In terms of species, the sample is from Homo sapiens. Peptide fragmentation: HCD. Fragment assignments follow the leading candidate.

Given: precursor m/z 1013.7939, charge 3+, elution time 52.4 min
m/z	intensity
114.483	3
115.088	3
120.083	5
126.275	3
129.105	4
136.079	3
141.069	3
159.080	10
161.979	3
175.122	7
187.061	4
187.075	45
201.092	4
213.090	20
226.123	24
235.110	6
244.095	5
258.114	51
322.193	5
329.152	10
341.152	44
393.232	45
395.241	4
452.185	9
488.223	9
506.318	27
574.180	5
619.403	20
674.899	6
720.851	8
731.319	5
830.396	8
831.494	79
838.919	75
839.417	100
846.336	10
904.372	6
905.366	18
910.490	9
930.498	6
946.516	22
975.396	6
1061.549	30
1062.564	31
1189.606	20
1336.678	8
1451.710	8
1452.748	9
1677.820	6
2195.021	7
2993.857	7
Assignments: 175.122 = y1 +R; 322.193 = y2 +F; 393.232 = y3 +A; 506.318 = y4 +I; 619.403 = y5 +I; 831.494 = y7 +PD; 946.516 = y8 +D; 1061.549 = y9 +D; 1189.606 = y10 +Q; 1336.678 = y11 +F; 1451.710 = y12 +D; 838.919 = y14(2+) +PQ; 830.396 = y14-NH3(2+); 258.114 = internal DAA; 329.152 = internal DAAA; 341.152 = internal PQD; 488.223 = internal PQDF; 120.083 = F immonium; 136.079 = Y immonium; 839.417 = y14(2+) iso1
Candidate: GKDAAAEYDELAEPQDFQDDPDIIAFR
Probability correct: 0.90
Modifications: none
Calculated mass: 3038.3781 Da
Error: -6.0 ppm
Explained intensity: 66%
Backbone bonds with an ion: 12 of 26
Protein's organism: Homo sapiens
Precursor neutral mass: 3038.360 Da
Stretches of unproven order: G1-E13, P14-Q15, P21-D22